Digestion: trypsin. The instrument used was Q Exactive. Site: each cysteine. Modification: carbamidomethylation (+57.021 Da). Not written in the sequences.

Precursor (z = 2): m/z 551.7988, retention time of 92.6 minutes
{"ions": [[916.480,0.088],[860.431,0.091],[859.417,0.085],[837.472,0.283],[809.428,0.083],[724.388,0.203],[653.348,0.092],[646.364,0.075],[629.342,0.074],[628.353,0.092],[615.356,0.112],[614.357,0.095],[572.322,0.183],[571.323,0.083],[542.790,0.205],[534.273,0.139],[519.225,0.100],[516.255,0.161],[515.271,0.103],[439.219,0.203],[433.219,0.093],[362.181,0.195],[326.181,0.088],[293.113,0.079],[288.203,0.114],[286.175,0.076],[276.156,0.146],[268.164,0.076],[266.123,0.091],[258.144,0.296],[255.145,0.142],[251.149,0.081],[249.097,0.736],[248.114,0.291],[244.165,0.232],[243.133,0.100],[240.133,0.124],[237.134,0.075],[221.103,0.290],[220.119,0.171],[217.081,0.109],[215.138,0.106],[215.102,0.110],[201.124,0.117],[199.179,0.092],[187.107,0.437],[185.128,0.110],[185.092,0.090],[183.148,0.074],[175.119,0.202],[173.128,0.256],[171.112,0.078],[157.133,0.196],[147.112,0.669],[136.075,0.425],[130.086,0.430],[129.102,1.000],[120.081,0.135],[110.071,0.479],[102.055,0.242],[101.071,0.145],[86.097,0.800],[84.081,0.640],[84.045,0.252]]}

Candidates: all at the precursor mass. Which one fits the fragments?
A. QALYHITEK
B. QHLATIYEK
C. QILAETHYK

Answer B: QHLATIYEK.

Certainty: 99%
Fragment ions:
- y1, 147.112
- y2, 276.156
- y3, 439.219
- y5, 653.348
- y6, 724.388
- y7, 837.472
- b2, 266.123
- y1-H2O, 129.102
- y1-NH3, 130.086
- y2-H2O, 258.144
- b2-H2O, 248.114
- b2-NH3, 249.097
- b3-NH3, 362.181
- b4-NH3, 433.219
- b5-NH3, 534.273
- b6-H2O, 646.364
- b7-H2O, 809.428
- a1, 101.071
- parent-H2O^2, 542.790
- int(LA-CO), 157.133
- int(LA), 185.128
- int(TI), 215.138
- int(HL), 251.149
- int(LAT-H2O), 268.164
- int(LAT), 286.175
- int(YE), 293.113
- immonium E-H2O, 84.045
- immonium K-NH3, 84.081
- immonium L/I, 86.097
- immonium E, 102.055
- immonium H, 110.071
- immonium Y, 136.075